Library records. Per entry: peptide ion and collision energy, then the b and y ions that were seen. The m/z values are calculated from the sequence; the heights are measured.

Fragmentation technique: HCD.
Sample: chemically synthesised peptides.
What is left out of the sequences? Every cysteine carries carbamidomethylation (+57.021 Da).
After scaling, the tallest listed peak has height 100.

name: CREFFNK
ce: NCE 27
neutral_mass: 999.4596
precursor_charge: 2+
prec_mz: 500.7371
mass_to_charge: [147.113,261.156,297.129,317.139,370.663,408.224,420.722,427.684,446.182,555.293,593.250,684.335,740.318,854.361]
y: [39,35,2,7,2,8,1,5,14,6,54,4,100,73]
annotation: ["y1","y2","b4++","b2","b5++","y3","y6++","b6++","b3","y4","b4","y5","b5","b6"]

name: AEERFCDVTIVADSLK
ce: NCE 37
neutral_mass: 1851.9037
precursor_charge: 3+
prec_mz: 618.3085
mass_to_charge: [147.113,201.087,260.197,347.229,454.682,462.256,486.231,504.216,533.293,554.740,632.361,745.445,793.330,826.919,846.493,908.357,945.562,1007.425,1108.473,1221.557]
y: [19,17,11,27,10,17,12,1,49,7,73,29,8,2,28,100,2,12,12,2]
annotation: ["y1","b2","y2","y3","b7++","y4","b4","b8++","y5","b9++","y6","y7","b6","y14++","y8","b7","y9","b8","b9","b10"]

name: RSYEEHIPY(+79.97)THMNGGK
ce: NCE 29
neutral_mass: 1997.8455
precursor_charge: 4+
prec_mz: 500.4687
mass_to_charge: [147.113,204.134,261.156,322.153,362.148,375.199,401.678,407.204,445.529,458.220,488.543,498.545,506.239,536.246,542.718,580.240,599.260,618.254,628.261,643.298,665.289,744.346,802.348,915.432,987.375,1084.428]
y: [6,1,4,2,3,8,63,3,6,10,3,4,10,12,100,5,16,7,2,4,34,5,27,5,3,3]
annotation: ["y1","y2","y3","y6++","y9+++","y4","b6++","b3","y11+++","b7++","y12+++","b11+++","y5","b4","y9++","b13+++","y10++","b15+++","b9++","y6","b5","y7","b6","b7","y8","y9"]

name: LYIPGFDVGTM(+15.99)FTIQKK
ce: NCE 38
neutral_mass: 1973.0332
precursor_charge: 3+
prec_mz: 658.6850
mass_to_charge: [147.113,275.208,277.155,309.203,390.239,403.266,456.255,516.350,535.289,584.823,617.398,642.337,715.871,744.382,764.466,792.908,806.408,905.477,911.502,1012.550,1069.571,1168.639,1283.666,1487.756]
y: [15,18,100,1,2,15,2,12,3,3,14,2,2,3,12,8,2,5,4,3,16,5,3,2]
annotation: ["y1","y2","b2","y5++","b3","y3","y7++","y4","y9++","y10++","y5","y11++","y12++","y13++","y6","y14++","b7","b8","y7","y8","y9","y10","y11","y13"]